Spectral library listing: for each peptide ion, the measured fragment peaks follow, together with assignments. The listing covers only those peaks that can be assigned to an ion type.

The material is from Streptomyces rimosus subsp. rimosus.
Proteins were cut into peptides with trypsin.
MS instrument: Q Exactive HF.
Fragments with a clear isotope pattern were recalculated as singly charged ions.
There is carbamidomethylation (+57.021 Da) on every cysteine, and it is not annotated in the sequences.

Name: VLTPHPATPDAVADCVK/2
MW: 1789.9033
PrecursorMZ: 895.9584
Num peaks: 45
129.102 4 y1-18
130.087 3 y1-17
133.043 4 Imm-C(cam)
147.113 6 y1
185.166 4 a2
213.160 11 b2
246.183 4 y2
270.148 3 int(PAT)
284.127 2 int(PDA)
296.197 2 b3-18
314.209 4 b3
318.158 2 int(TPH-18)
336.169 5 int(TPH)
347.107 2 int(ADC)
403.211 2 int(PHPA)
406.215 6 y3
520.331 6 a5
521.244 5 y4
530.317 2 b5-18
548.323 10 b5
569.260 2 int(PDAVAD)
592.286 6 y5
622.312 5 y12^2
681.835 5 y13-18^2
684.356 2 b14-18^2
690.832 8 y13^2
691.347 6 y6
739.362 10 y14^2
762.384 10 y7
789.894 6 y15^2
799.460 3 b8-18
817.464 2 b8
886.953 4 parent-18^2
974.465 22 y9
1029.547 3 b10
1075.526 5 y10
1100.581 5 b11
1146.562 6 y11
1199.656 3 b12
1225.591 6 y12-18
1243.603 100 y12
1385.720 3 b14
1477.719 4 y14
1545.765 3 b15
1560.769 6 y15-18
Estimated confidence: 0.99

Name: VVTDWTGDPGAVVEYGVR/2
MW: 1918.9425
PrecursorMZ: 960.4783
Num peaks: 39
159.092 9 Imm-W
171.150 10 a2
175.119 3 y1
199.145 12 b2
201.124 2 int(VT)
217.082 2 int(TD)
288.135 2 int(WT)
300.192 3 b3
302.115 3 int(DW)
316.151 2 int(VTD)
325.188 1 int(PGAV)
331.209 3 y3
385.155 2 int(TDW-18)
397.209 2 b4-18
403.163 6 int(TDW)
415.220 7 b4
424.259 1 int(PGAVV)
460.184 3 int(DWTG)
494.274 7 y4
502.231 4 int(VTDW)
504.211 2 int(TDWT)
573.303 4 a5
601.301 3 b5
623.316 5 y5
684.337 1 b6-18
722.385 7 y6
821.454 6 y7
856.385 1 b8-18
874.400 2 b8
892.490 3 y8
949.513 4 y9
1029.539 2 y10-17
1046.566 100 y10
1161.593 6 y11
1218.614 25 y12
1319.663 26 y13
1505.741 8 y14
1620.770 4 y15
1721.819 5 y16
Estimated confidence: 0.99

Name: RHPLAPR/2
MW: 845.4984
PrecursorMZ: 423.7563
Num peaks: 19
70.066 66 Imm-P
86.097 18 Imm-L/I
110.072 44 Imm-H
112.088 48 Imm-R-17
157.109 56 y1-18
158.093 14 y1-17
175.120 92 y1
255.146 42 y2-17
277.141 27 b2-17
277.175 9 y5^2
288.174 5 b5^2
294.168 20 b2
326.182 7 y3-17
345.706 15 y6^2
547.346 8 a5
553.347 100 y5
575.342 33 b5
672.393 10 b6
690.409 49 y6
Estimated confidence: 0.90

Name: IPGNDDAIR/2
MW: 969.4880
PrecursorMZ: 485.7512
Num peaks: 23
70.066 72 Imm-P
86.097 42 Imm-L/I
87.056 1 Imm-N
112.087 2 Imm-R-17
127.087 3 int(PG-28)
155.082 11 int(PG)
158.092 3 y1-17
175.119 20 y1
183.150 7 a2
211.145 3 b2
269.125 3 int(PGN)
271.175 3 y2-17
288.203 2 y2
359.241 9 y3
384.150 4 int(PGND)
474.268 9 y4
499.179 2 int(PGNDD)
589.293 5 y5
703.338 12 y6
743.338 2 y7-17
760.359 45 y7
840.389 6 y8-17
857.413 100 y8
Estimated confidence: 0.99